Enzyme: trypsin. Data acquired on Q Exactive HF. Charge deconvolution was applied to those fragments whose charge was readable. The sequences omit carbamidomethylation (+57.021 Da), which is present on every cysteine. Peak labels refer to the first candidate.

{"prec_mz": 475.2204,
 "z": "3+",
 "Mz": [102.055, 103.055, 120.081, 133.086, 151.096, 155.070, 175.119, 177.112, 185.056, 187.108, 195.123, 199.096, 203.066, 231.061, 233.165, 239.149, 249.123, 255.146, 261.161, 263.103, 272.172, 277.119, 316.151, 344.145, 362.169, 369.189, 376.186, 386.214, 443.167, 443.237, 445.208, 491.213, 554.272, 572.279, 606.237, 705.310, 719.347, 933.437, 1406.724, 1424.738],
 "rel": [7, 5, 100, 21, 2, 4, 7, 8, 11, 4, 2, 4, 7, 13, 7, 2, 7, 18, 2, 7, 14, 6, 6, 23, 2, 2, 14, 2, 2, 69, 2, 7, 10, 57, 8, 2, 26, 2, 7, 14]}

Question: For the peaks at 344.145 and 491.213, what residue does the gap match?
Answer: For a gap of 147.068, the match is phenylalanine (F), with residue mass 147.068.

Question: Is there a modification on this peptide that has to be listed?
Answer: No modification to report.

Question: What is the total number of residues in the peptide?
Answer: The peptide is 12 residues long.

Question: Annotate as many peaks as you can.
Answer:
- 175.119: y1 +R
- 272.172: y2 +P
- 386.214: y3 +N
- 443.237: y4 +G
- 572.279: y5 +E
- 719.347: y6 +F
- 933.437: y8 +DV
- 231.061: b2 +DD
- 344.145: b3 +L
- 491.213: b4 +F
- 606.237: b5 +D
- 705.310: b6 +V
- 255.146: y2-NH3
- 369.189: y3-NH3
- 554.272: y5-H2O
- 203.066: a2
- 316.151: a3
- 233.165: internal LF-CO
- 249.123: internal FE-CO
- 261.161: internal LF
- 263.103: internal FD
- 277.119: internal FE
- 362.169: internal FDV
- 376.186: internal DLF
- 102.055: immonium E
- 120.081: immonium F

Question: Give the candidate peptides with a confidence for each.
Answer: DDLFDVFEGNPR
Probability: 0.99
Lower-ranked matches: none found

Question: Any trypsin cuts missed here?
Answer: Zero.